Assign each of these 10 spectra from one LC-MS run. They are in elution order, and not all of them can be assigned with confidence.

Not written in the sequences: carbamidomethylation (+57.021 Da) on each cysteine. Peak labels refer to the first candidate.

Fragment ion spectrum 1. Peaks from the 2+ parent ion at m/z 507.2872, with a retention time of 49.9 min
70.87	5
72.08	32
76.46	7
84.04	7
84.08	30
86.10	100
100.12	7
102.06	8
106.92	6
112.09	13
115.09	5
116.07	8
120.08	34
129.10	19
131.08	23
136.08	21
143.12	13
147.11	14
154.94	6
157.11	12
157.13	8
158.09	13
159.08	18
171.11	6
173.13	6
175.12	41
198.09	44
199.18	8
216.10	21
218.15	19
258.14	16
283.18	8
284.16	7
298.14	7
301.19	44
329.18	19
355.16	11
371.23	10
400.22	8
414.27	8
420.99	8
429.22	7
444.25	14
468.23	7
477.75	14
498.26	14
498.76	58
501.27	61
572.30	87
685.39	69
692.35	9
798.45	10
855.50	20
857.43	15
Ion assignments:
y1: 147.11
y2: 218.15
y4: 444.25
y5: 501.27
y6: 572.30
y7: 685.39
y9: 855.50
b2: 159.08
b3: 216.10
b4: 329.18
y1-H2O: 129.10
b3-H2O: 198.09
a2: 131.08
a4: 301.19
internal SGL: 258.14
internal PEA: 298.14
internal AGPE: 355.16
internal SGLL: 371.23
Imm-E-H2O: 84.04
Imm-K-NH3: 84.08
Imm-L/I: 86.10
Imm-E: 102.06
Possible sequences:
1) ASGLLAGPEAK (near certain, 99%)
Formula: C44H76N12O15
Calculated mass: 1012.5553 Da
Precursor error: +4.5 ppm
Precursor neutral mass: 1012.560 Da
Residues whose order the peaks leave open: A1-S2, P8-E9

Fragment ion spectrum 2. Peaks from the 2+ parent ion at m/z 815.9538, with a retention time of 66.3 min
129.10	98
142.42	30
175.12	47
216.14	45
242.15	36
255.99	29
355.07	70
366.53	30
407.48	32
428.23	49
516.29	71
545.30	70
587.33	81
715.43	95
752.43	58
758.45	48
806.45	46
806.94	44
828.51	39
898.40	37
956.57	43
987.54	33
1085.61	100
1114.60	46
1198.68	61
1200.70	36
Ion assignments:
y1: 175.12
y4: 516.29
y5: 587.33
y6: 715.43
y7: 828.51
y8: 956.57
y9: 1085.61
b5: 545.30
b10: 1114.60
p-H2O 2+: 806.45
p-NH3 2+: 806.94
internal SK: 216.14
internal QI: 242.15
Possible sequences:
1) DTSKLEQIKAPFPR picked at isotope +1 (near certain, 99%)
Formula: C73H120N20O22
Calculated mass: 1628.8886 Da
Precursor neutral mass: 1629.893 Da (M+1 peak)
Residues whose order the peaks leave open: D1-L5, P11-P13

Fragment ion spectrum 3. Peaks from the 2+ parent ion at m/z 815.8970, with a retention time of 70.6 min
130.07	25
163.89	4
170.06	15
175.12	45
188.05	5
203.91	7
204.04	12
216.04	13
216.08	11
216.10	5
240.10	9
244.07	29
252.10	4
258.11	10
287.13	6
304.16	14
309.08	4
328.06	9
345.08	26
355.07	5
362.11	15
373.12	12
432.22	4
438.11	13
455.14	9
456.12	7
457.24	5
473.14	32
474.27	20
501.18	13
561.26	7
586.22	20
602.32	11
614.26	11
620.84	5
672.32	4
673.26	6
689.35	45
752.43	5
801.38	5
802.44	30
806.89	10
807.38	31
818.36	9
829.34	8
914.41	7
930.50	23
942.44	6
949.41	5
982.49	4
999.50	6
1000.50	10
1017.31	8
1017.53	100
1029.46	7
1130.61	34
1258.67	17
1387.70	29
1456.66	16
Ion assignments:
y1: 175.12
y2: 304.16
y4: 474.27
y5: 602.32
y6: 689.35
y7: 802.44
y8: 930.50
y9: 1017.53
y10: 1130.61
y11: 1258.67
b3: 373.12
b4: 501.18
b5: 614.26
b7: 829.34
b8: 942.44
b9: 1029.46
b13: 1456.66
y2-NH3: 287.13
y4-NH3: 457.24
y6-NH3: 672.32
y9-NH3: 1000.50
y11-H2O 2+: 620.84
b2-H2O: 244.07
p-H2O 2+: 806.89
p-NH3 2+: 807.38
internal SQ: 216.10
internal E[Dehydrated]Q: 240.10
Possible sequences:
1) M[Oxidation]NE[Dehydrated]QISQLSQGIER (long shot, 30%)
Precursor neutral mass: 1629.779 Da

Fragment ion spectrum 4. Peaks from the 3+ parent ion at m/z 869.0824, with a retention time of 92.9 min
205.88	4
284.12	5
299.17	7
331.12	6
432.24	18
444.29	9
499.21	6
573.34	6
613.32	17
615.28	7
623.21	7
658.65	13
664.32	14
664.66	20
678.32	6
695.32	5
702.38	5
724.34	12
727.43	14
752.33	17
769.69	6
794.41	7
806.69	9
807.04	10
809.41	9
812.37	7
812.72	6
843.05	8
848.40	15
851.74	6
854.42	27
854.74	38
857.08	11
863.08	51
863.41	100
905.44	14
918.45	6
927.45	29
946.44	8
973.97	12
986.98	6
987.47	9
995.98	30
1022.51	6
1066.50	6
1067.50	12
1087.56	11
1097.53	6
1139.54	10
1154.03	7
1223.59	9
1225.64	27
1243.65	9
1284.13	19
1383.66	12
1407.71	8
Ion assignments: none
Possible sequences: unassigned
Precursor neutral mass: 2604.225 Da

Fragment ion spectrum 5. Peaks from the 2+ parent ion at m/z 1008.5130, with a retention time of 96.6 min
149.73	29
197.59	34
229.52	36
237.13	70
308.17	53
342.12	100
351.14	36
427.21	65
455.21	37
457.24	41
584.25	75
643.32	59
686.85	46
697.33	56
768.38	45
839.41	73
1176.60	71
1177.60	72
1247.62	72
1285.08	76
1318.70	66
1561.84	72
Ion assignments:
y3: 457.24
y4: 643.32
y9: 1176.60
y11: 1318.70
b3: 342.12
b4: 455.21
b5: 584.25
b6: 697.33
b7: 768.38
b8: 839.41
b13 2+: 686.85
a4: 427.21
internal GHI: 308.17
y9 isotope: 1177.60
Possible sequences:
1) M[Oxidation]GHIELAAPVSHIWYFK picked at isotope +1 (near certain, 98%)
Formula: C96H139N23O23S
Calculated mass: 2014.0135 Da
Precursor neutral mass: 2015.011 Da (M+1 peak)
Residues whose order the peaks leave open: M1-H3, P9-I13, Y15-K17

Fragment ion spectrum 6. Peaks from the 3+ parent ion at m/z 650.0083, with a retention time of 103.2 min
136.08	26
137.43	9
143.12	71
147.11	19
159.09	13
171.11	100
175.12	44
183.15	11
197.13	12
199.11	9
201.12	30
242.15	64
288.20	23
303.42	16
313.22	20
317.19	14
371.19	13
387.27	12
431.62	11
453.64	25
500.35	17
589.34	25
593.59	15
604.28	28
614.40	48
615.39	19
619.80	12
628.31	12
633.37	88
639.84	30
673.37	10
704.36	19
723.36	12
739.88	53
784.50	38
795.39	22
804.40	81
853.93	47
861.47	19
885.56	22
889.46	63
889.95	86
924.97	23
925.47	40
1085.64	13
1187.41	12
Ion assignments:
y1: 175.12
y2: 288.20
y3: 387.27
y4: 500.35
y5: 614.40
y7: 784.50
y8: 885.56
y12 2+: 639.84
y13 2+: 704.36
y14 2+: 739.88
y15 2+: 804.40
y16 2+: 853.93
y17 2+: 889.46
y18 2+: 924.97
b2: 171.11
b3: 242.15
y15-H2O 2+: 795.39
a2: 143.12
internal AAVE: 371.19
y17 2+ isotope: 889.95
y18 2+ isotope: 925.47
Possible sequences:
1) VAAVEAEGDAQTGINIVLR and a sodium ion in place of a proton (+21.982 Da), position not fixed by the fragments (very likely, 90%)
Precursor neutral mass: 1947.003 Da

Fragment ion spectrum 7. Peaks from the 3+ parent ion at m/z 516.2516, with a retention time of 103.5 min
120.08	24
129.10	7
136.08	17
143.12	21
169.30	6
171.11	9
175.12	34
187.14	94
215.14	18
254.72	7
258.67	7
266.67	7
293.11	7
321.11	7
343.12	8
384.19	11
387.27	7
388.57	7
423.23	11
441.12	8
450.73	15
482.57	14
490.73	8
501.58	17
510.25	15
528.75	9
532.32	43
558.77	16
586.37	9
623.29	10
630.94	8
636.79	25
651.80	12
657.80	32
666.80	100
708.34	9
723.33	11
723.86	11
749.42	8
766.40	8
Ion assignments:
y1: 175.12
y3: 387.27
y5: 586.37
y6: 749.42
y9 2+: 558.77
y10 2+: 623.29
y11 2+: 666.80
y12 3+: 482.57
b2: 215.14
y11-H2O 2+: 657.80
a2: 187.14
p-H2O 3+: 510.25
Imm-Y: 136.08
Possible sequences:
1) TLSESEIYAQLVR, carrying a calcium ion in place of two protons (+37.947 Da) at an undetermined site (very likely, 90%)
Precursor neutral mass: 1545.733 Da

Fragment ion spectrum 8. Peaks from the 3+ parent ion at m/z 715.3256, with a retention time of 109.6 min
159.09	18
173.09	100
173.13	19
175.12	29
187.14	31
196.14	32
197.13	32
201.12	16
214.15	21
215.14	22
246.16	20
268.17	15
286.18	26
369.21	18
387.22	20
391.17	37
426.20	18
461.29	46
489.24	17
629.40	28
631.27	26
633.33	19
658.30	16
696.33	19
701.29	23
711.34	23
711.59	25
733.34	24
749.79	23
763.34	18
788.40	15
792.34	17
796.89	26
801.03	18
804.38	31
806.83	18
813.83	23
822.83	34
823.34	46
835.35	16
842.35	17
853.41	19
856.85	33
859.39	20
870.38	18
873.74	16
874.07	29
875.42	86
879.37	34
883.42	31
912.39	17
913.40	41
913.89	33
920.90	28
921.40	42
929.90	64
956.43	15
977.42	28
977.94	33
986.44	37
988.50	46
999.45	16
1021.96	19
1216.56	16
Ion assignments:
y3: 461.29
y5: 633.33
y7: 883.42
y10: 1216.56
y14 2+: 822.83
y15 2+: 879.37
y16 2+: 929.90
y17 2+: 986.44
y18 2+: 1021.96
b2: 173.09
b3: 286.18
b4: 387.22
b10: 999.45
y12-H2O 2+: 749.79
y14-H2O 2+: 813.83
y15-H2O 2+: 870.38
y16-H2O 2+: 920.90
y17-NH3 2+: 977.94
b3-H2O: 268.17
b4-H2O: 369.21
internal LT-CO: 187.14
internal LT-H2O: 197.13
internal LT: 215.14
Imm-W: 159.09
y14 2+ isotope: 823.34
y16-H2O 2+ isotope: 921.40
Possible sequences:
1) TALTIGADFAFDSYGDWKK with a calcium ion in place of two protons (+37.947 Da) (unlocalised) (very likely, 90%)
Precursor neutral mass: 2142.955 Da

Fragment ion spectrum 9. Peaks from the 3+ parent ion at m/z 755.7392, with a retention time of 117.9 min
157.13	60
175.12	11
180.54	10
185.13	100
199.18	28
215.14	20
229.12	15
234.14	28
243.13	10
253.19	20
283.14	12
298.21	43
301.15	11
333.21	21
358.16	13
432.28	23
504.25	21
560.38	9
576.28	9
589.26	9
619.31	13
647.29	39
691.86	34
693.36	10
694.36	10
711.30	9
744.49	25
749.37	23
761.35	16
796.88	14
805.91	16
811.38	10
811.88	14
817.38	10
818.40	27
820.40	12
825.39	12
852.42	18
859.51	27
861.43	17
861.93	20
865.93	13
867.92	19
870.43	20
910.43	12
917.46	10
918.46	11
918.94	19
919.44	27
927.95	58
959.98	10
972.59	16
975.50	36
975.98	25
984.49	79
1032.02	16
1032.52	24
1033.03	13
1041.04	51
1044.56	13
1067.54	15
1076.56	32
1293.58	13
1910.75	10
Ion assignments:
y2: 234.14
y3: 333.21
y4: 432.28
y5: 560.38
y7: 744.49
y8: 859.51
y9: 972.59
y13 2+: 691.86
y14 2+: 749.37
y15 2+: 805.91
y16 2+: 870.43
y17 2+: 927.95
y18 2+: 984.49
y19 2+: 1041.04
y19 3+: 694.36
y20 2+: 1076.56
b2: 185.13
b3: 298.21
b12: 1293.58
b17 2+: 917.46
y16-H2O 2+: 861.43
y16-NH3 2+: 861.93
y17-H2O 2+: 918.94
y17-NH3 2+: 919.44
y18-H2O 2+: 975.50
y18-NH3 2+: 975.98
y19-H2O 2+: 1032.02
y19-NH3 2+: 1032.52
y20-H2O 2+: 1067.54
a2: 157.13
internal EI-CO: 215.14
internal LD: 229.12
internal EI: 243.13
internal LDE: 358.16
Possible sequences:
1) IAILDEIDSGLDIDALKVVSK + a potassium ion in place of a proton (+37.956 Da) (site open) (very likely, 90%)
Precursor neutral mass: 2264.196 Da

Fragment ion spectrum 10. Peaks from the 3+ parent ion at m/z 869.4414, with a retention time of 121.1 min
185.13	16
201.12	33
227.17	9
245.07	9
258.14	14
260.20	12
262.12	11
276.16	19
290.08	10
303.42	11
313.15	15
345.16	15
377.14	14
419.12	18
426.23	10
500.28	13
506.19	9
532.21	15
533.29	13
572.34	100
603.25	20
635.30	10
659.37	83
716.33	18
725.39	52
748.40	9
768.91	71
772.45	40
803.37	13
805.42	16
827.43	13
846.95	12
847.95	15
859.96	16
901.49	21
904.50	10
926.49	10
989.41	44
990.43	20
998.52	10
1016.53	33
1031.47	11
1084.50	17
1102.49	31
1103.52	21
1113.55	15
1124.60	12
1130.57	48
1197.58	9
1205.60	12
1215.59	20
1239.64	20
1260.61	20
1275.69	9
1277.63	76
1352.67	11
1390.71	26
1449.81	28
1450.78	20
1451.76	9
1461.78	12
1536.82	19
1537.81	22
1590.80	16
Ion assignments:
y2: 260.20
y5: 572.34
y6: 659.37
y7: 772.45
y8: 901.49
y9: 1016.53
y10: 1130.57
y11: 1277.63
y12: 1390.71
b2: 185.13
b3: 345.16
b5: 603.25
b6: 716.33
b7: 803.37
b11: 1215.59
y9-H2O: 998.52
y10-NH3: 1113.55
y11-NH3: 1260.61
b10-H2O: 1084.50
b11-H2O: 1197.58
internal LS: 201.12
internal LL: 227.17
internal DE: 245.07
internal FN: 262.12
internal CE: 290.08
internal PSQ: 313.15
internal FND: 377.14
internal CEE: 419.12
internal PSQL: 426.23
internal FNDE: 506.19
internal LCEE: 532.21
Possible sequences:
1) ALCEELSADLLIFNDELSPSQLK picked at isotope +1 (near certain, 99%)
Formula: C114H185N27O40S
Calculated mass: 2604.2993 Da
Precursor neutral mass: 2605.302 Da (M+1 peak)
Residues whose order the peaks leave open: A1-L2, A8-L11, P19-Q21, L22-K23

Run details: Species sampled: Bacillus atrophaeus ATCC 9372. Sample details: strain: ATCC 9372; material: spores; extract: SDS-PAGE single band, trypsin digest. The proteins were cleaved with trypsin. Source instrument: Q Exactive HF.